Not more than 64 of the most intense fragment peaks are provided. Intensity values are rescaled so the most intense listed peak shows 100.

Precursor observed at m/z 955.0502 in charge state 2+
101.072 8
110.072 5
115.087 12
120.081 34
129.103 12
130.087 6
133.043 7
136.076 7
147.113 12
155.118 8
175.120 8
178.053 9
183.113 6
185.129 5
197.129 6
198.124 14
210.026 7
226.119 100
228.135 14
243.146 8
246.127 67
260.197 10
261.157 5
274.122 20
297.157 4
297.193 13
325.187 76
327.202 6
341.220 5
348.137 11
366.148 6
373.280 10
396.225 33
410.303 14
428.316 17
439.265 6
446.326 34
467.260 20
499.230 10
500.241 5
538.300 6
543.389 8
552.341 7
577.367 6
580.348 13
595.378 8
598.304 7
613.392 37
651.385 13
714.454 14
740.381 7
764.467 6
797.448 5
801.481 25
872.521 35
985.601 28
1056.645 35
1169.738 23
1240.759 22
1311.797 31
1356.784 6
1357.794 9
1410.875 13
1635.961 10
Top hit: C[+57.0215]LPQVAALAIASGNGLLLK, probability 99%
PTMs: carbamidomethylation on C1; Chemical formula: C85H149N23O24S; Protein's organism: Homo sapiens; Measured neutral mass: 1908.086 Da; Order not shown by the fragments: C1-L2, P3-Q4, G13-N14, G15-L16
Peak annotations: internal PQV (325.187), a_2+ (246.127), y_9+ (872.521), y_11+ (1056.645), internal PQVA (396.225), y_14+ (1311.797), y_10+ (985.601), y_8+ (801.481), y_12+ (1169.738), y_13+ (1240.759), b_2+ (274.122), internal PQVAA (467.260), y_7+ (714.454), y_15+ (1410.875), internal PQVAAL (580.348), y_1-H2O+ (129.103), y_1+ (147.113), b_4+ (499.230), y_17+ (1635.961), y_3+ (373.280), y_2+ (260.197), Q immonium (101.072), y_5+ (543.389), b_7+ (740.381), b_5+ (598.304), a_1+ (133.043), y_1-NH3+ (130.087), internal AALA (327.202)

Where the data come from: Species: Homo sapiens. Experimental condition: material: colon tissue; method: LC-MS/MS, Q Exactive HF. The fragments were produced by HCD.